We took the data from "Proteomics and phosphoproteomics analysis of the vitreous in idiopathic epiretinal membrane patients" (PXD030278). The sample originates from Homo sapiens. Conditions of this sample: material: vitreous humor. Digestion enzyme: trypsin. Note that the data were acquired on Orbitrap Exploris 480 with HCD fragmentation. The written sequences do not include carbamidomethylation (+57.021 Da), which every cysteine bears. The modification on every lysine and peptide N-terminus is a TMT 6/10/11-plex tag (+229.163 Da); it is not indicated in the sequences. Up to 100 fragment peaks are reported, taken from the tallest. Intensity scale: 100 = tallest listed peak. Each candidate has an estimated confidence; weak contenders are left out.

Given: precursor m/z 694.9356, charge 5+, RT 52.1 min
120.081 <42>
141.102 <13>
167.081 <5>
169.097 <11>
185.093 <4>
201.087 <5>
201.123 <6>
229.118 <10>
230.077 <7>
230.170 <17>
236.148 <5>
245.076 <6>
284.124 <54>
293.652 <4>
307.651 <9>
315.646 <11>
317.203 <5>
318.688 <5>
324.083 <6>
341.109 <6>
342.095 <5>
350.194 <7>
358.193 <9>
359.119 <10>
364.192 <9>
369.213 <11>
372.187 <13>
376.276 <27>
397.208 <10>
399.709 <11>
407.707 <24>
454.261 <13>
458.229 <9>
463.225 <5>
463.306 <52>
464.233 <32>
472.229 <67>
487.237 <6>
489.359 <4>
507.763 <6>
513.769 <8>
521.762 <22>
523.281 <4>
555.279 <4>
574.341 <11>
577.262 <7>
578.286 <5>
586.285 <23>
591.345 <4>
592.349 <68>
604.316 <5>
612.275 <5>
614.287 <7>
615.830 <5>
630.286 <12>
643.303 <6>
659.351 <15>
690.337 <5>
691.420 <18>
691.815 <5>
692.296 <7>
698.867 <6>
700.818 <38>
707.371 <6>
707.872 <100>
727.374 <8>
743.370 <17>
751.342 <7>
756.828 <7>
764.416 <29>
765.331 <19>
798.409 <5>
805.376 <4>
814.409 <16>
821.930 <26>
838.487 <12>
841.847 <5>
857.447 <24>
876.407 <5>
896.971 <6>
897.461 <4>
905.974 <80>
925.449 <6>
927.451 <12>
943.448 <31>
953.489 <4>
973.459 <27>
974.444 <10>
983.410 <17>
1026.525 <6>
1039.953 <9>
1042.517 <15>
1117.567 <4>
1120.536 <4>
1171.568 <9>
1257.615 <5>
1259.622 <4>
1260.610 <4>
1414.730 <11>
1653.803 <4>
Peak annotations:
y1 +K 376.276
y2 +S 463.306
y3 +E 592.349
y4 +V 691.420
y5 +F 838.487
y8 +AAD[Cation:Na] 1117.567
y9++ +L 615.830
y10++ +S 659.351
y11 +P 1414.730
y11++ 707.872
y12++ +L 764.416
y13++ +D 821.930
y14++ +A 857.447
y15++ +P 905.974
b1 +S 317.203
b3 +H[Oxidation]C 630.286
b3++ 315.646
b4 +I 743.370
b4++ 372.187
b5 +A 814.409
b5++ 407.707
b6 +E 943.448
b6++ 472.229
b7 +V 1042.517
b7++ 521.762
b8 +E 1171.568
b8++ 586.285
b9++ +N 643.303
b10++ +D 700.818
y3-H2O 574.341
y11-H2O++ 698.867
y15-H2O++ 896.971
y15-NH3++ 897.461
b3-H2O 612.275
b6-H2O++ 463.225
b10-H2O++ 691.815
b11-NH3++ 756.828
PA-CO internal 141.102
PS-H2O internal 167.081
PA internal 169.097
PS internal 185.093
AE internal 201.087
SL internal 201.123
EV internal 229.118
ND internal 230.077
DE internal 245.076
PAD internal 284.124
END-H2O internal 341.109
END internal 359.119
PSLA internal 369.213
PADL internal 397.208
PSLAAD[Cation:Na] internal 577.262
imm F 120.081
tag ion 230.170
Top hit: SH[Oxidation]CIAEVENDEMPADLPSLAADFVESK and a sodium ion in place of a proton (+21.982 Da), position not fixed by the fragments, 90%
Source protein: Albumin (ALB, P02768) | Protein positions: 311-337 | Protein's organism: Homo sapiens